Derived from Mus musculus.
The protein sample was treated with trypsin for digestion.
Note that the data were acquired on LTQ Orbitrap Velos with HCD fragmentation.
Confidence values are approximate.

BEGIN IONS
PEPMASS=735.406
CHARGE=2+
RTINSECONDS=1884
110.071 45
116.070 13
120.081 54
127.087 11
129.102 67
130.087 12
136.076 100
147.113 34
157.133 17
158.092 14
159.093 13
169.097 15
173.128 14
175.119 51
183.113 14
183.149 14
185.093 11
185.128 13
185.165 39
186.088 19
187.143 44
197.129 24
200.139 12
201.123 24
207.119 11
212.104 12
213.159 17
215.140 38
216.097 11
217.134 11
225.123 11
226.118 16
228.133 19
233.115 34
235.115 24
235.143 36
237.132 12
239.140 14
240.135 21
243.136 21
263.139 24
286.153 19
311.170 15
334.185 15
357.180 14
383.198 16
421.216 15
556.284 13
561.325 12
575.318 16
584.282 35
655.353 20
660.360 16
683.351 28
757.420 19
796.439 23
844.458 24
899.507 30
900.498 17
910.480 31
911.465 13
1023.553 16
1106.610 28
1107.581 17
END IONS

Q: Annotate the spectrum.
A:
  233.115 y2 +VD
  263.139 b2 +VY
  584.282 b5 +SPH
  683.351 b6 +V
  796.439 b7 +L
  910.480 b8 +N
  1023.553 b9 +L
  1106.610 b10-H2O
  1107.581 b10-NH3
  660.360 b12-NH3^2
  235.143 a2
  655.353 a6
  334.185 internal-PHV
  110.071 imm H
  136.076 imm Y

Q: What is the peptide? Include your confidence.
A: VYSPHVLNLTLVD
Match confidence: almost certain

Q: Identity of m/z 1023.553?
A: Peak m/z 1023.553 -> b9: the first 9 residues (VYSPHVLNL), charge 1+.

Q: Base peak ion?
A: mz=136.076; ion=imm Y; description=the immonium ion of tyrosine